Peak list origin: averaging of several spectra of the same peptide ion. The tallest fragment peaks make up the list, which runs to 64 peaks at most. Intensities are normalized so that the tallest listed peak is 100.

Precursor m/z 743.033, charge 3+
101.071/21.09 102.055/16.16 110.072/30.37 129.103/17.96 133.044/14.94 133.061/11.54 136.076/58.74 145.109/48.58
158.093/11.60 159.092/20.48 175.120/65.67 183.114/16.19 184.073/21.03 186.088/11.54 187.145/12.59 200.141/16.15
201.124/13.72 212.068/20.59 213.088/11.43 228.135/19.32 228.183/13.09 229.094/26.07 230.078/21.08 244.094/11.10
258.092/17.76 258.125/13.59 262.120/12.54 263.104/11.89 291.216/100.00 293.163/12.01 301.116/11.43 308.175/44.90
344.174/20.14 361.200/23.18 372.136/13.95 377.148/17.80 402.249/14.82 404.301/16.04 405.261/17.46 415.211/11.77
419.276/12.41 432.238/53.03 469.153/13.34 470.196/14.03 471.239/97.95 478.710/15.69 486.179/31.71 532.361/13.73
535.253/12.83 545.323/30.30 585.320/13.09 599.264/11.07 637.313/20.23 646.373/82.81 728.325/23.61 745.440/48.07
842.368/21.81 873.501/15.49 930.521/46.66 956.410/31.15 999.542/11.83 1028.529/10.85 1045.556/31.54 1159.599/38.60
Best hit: [iTRAQ4plex]-YYPC[Carbamidomethyl]NNLNNGQVTIAWR (confidence 99%)
Modifications: an iTRAQ 4-plex tag on the N-terminus and carbamidomethylation on C4; Monoisotopic mass: 2226.0762 Da; Matched intensity: 62%
Labelled peaks:
Q immonium	101.071
C(cam) immonium	133.044
Y immonium	136.076
cleaved tag	145.109
y1-NH3	158.093
W immonium	159.092
y1	175.120
internal VT-H2O	183.114
internal GQ	186.088
internal NL-CO	200.141
internal VT	201.124
internal NL	228.135
internal NN	229.094
internal PC[Carbamidomethyl]	258.092
internal AW	258.125
b1	308.175
y2-NH3	344.174
y2	361.200
internal PC[Carbamidomethyl]N	372.136
y3-NH3	415.211
y3	432.238
b2	471.239
internal PC[Carbamidomethyl]NN	486.179
y4	545.323
internal PC[Carbamidomethyl]NNL	599.264
y5	646.373
b4	728.325
y6	745.440
b5	842.368
y7	873.501
y8	930.521
b6	956.410

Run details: Species: Plasmodium falciparum. Ion dissociation was performed by HCD.